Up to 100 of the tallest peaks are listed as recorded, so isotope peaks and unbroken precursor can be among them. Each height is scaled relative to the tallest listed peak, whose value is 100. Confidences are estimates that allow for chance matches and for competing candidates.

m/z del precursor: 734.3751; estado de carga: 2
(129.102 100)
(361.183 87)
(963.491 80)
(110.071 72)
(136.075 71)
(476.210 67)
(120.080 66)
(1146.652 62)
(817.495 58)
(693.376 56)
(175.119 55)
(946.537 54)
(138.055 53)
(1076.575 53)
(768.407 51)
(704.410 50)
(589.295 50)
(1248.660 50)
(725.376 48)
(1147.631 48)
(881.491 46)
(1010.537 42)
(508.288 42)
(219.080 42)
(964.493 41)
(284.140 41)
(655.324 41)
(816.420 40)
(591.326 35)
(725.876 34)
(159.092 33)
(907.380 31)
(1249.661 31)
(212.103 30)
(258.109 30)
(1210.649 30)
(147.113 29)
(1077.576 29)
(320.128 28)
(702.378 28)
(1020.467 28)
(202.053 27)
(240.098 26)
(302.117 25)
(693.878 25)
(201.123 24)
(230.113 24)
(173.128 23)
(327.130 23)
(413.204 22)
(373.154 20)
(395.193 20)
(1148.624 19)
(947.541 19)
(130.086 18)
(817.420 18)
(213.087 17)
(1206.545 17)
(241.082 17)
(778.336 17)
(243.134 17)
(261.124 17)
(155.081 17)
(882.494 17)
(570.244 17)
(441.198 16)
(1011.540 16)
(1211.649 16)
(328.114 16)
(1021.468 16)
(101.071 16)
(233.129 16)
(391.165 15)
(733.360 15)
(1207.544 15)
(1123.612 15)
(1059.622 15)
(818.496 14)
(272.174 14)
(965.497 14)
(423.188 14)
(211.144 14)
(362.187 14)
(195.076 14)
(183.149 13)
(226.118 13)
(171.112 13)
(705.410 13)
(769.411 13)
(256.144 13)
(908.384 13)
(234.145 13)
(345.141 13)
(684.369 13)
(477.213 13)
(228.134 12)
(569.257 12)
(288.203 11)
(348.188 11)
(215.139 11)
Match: QESLELIM[Oxidation]GYIR
Conf.: 0.90
PTMs: oxidation on M8 | Calculated mass: 1466.7439 Da | Mass error: -5.6 ppm | Intensity explained: 38%
Fragment ions:
y1: 175.119
y2: 288.203
y4: 508.288
y5: 655.324
y6: 768.407
y7: 881.491
y8: 1010.537
y9: 1123.612
y10: 1210.649
b2: 258.109
b3: 345.141
y5-CH4SO: 591.326
y6-CH4SO: 704.410
y7-CH4SO: 817.495
y8-CH4SO: 946.537
y9-CH4SO: 1059.622
y10-CH4SO: 1146.652
b2-H2O: 240.098
b2-NH3: 241.082
b3-H2O: 327.130
b3-NH3: 328.114
b4-NH3: 441.198
b5-H2O: 569.257
b5-NH3: 570.244
a1: 101.071
a2: 230.113
p-CH4SO++: 702.378
p-H2O++: 725.376
Imm-Y: 136.075
y6-CH4SO isotope: 705.410
p-H2O++ isotope: 725.876
y6 isotope: 769.411
y7-CH4SO isotope: 818.496
y7 isotope: 882.494
y8-CH4SO isotope: 947.541
y8 isotope: 1011.540
y10 isotope: 1211.649
Probably co-isolated: YPWIEWDENSK (2+, m/z 733.83): y1 147.113, y2 234.145, b2 261.124, y3 348.188, y6 778.336, y7 907.380, y8 1020.467, y9 1206.545

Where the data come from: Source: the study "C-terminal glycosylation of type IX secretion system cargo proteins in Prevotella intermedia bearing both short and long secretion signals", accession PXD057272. The origin of the sample is Prevotella intermedia ATCC 25611 = DSM 20706. Experimental condition: strain: ATCC 25611; medium: brain-heart infusion and tryptic soy broth with hemin, vitamin K and cysteine; time: 24 h growth. Protease used: trypsin. Instrument = Orbitrap Fusion Lumos.